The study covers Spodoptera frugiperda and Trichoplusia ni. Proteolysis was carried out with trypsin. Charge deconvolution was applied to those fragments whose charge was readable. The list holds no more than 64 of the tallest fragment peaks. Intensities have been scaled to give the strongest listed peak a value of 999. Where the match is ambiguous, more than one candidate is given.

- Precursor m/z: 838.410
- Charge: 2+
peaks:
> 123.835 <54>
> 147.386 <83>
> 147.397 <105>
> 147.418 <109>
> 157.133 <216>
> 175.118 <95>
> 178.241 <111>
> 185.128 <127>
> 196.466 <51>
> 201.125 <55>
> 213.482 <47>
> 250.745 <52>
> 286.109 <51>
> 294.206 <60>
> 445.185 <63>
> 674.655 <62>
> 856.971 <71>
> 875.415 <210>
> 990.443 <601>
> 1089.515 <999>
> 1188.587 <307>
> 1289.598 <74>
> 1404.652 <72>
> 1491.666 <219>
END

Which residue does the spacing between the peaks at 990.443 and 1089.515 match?
Taking the difference yields 99.072, in agreement with valine (V), residue mass 99.068.

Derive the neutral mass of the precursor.
1674.805 Da, i.e. (m/z − 1.00728) × 2.

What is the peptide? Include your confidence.
ALSDTVVDQNEESLR
Chance of being right: 0.99

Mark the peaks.
175.12 y1; 875.42 y7; 990.44 y8; 1089.52 y9; 1188.59 y10; 1404.65 y12; 1491.67 y13; 185.13 b2; 157.13 a2; 201.13 int(LS)

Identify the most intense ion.
For m/z 1089.515, the assignment is y9: the last 9 residues (VDQNEESLR), charge 1+.